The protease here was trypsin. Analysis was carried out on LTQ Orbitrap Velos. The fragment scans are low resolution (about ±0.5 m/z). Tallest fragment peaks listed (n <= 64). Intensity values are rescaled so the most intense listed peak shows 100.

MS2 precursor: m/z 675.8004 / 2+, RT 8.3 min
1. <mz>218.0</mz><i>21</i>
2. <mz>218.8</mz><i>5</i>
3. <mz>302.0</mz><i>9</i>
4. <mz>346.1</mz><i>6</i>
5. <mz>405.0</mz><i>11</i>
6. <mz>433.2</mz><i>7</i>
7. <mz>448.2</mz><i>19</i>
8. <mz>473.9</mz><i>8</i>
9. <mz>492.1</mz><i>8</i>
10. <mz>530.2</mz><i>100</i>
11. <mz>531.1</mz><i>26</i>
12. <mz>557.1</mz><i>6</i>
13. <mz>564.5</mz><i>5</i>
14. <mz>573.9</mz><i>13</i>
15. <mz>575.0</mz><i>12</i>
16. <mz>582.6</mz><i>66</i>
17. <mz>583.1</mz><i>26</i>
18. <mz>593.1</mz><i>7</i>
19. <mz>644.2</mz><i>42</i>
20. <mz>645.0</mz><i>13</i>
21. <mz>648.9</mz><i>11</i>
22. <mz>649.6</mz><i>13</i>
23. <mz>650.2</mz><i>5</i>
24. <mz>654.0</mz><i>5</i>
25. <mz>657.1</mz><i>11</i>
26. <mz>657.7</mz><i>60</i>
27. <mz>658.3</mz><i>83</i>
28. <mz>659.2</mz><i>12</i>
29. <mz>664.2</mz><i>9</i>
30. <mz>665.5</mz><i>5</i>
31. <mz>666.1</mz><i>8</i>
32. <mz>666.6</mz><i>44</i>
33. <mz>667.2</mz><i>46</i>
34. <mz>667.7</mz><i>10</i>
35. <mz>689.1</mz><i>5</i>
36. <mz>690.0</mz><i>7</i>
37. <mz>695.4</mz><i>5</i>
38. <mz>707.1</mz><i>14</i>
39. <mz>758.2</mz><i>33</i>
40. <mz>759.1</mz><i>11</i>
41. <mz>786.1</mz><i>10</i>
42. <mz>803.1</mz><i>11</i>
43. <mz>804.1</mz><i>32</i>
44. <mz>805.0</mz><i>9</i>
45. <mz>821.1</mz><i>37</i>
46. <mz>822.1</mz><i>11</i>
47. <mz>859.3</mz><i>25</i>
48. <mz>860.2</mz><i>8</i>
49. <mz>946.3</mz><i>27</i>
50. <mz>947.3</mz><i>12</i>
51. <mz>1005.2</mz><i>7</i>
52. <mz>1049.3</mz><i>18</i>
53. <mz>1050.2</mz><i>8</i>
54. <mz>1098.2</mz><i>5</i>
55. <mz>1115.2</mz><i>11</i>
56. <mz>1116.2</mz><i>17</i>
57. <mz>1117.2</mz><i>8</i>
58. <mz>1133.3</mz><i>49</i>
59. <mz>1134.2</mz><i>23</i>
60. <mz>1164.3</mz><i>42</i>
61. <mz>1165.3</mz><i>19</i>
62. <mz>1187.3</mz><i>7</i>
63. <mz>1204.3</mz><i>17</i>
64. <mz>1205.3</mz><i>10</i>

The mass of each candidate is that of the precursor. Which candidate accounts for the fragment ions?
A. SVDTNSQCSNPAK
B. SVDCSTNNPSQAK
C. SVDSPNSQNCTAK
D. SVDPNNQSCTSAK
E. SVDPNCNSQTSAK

B, SVDCSTNNPSQAK. Number of matched b and y ions: 7 for A, 21 for B, 9 for C, 7 for D and 7 for E.

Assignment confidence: 99%
Fragment assignments: 218.0: y2 | 346.1: y3 | 433.2: y4 | 530.2: y5 | 644.2: y6 | 758.2: y7 | 859.3: y8 | 946.3: y9 | 1049.3: y10 | 1164.3: y11 | 582.6: y11^2 | 302.0: b3 | 405.0: b4 | 492.1: b5 | 593.1: b6 | 707.1: b7 | 821.1: b8 | 1005.2: b10 | 1133.3: b11 | 1204.3: b12 | 689.1: b7-H2O | 690.0: b7-NH3 | 803.1: b8-H2O | 1115.2: b11-H2O | 1116.2: b11-NH3 | 1187.3: b12-NH3 | 473.9: b5-H2O or y9^2 | 666.6: prec-H2O^2 | 531.1: y5 M+1 | 645.0: y6 M+1 | 759.1: y7 M+1 | 822.1: b8 M+1 | 860.2: y8 M+1 | 947.3: y9 M+1 | 1050.2: y10 M+1 | 1117.2: b11-NH3 M+1 | 1134.2: b11 M+1 | 1165.3: y11 M+1 | 1205.3: b12 M+1